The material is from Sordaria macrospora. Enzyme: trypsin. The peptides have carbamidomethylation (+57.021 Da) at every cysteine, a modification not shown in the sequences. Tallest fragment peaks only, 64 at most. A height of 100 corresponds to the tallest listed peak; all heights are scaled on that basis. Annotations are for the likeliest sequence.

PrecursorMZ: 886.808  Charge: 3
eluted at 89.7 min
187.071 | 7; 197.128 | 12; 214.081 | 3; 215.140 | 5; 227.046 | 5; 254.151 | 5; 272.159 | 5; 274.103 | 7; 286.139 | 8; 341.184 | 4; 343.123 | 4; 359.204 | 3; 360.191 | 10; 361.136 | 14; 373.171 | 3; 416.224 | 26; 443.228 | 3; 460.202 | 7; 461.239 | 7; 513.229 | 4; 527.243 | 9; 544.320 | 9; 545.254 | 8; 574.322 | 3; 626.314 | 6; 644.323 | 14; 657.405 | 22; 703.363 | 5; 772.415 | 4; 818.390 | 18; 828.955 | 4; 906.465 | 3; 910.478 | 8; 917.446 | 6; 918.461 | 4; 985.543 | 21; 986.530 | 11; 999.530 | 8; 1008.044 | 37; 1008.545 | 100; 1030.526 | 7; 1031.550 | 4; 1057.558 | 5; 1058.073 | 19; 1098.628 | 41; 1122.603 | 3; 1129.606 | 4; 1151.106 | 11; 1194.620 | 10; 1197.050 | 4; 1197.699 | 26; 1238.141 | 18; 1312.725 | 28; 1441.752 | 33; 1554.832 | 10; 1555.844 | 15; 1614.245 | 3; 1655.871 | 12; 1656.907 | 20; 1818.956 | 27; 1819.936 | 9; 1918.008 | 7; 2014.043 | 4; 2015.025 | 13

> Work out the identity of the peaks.
359.204 = y3, 416.224 = y4, 544.320 = y5, 657.405 = y6, 985.543 = y9, 1098.628 = y10, 1197.699 = y11, 1312.725 = y12, 1441.752 = y13, 1554.832 = y14, 1655.871 = y15, 1818.956 = y16, 1918.008 = y17, 1008.044 = y18++, 1057.558 = y19++, 272.159 = b3, 545.254 = b6, 644.323 = b7, 999.530 = y18-NH3++, 254.151 = b3-H2O, 341.184 = b4-H2O, 527.243 = b6-H2O, 626.314 = b7-H2O, 187.071 = int GE, 197.128 = int VP, 215.140 = int TL, 274.103 = int SGE, 286.139 = int GEV, 360.191 = int PVY, 361.136 = int SSGE, 373.171 = int SGEV, 461.239 = int PVYT, 574.322 = int PVYTL, 703.363 = int PVYTLE, 1555.844 = y14 13C

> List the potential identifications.
  ALSSGEVPVYTLEDVLVNDIKGPSR (confidence 0.99)

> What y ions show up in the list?
y3, y4, y5, y6, y9, y10, y11, y12, y13, y14, y15, y16, y17, y18 and y19.

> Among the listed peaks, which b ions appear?
b3, b6 and b7.

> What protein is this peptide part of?
5-hydroxyisourate hydrolase (SMACR_04493, A0A8S9A055), residues 66 to 90.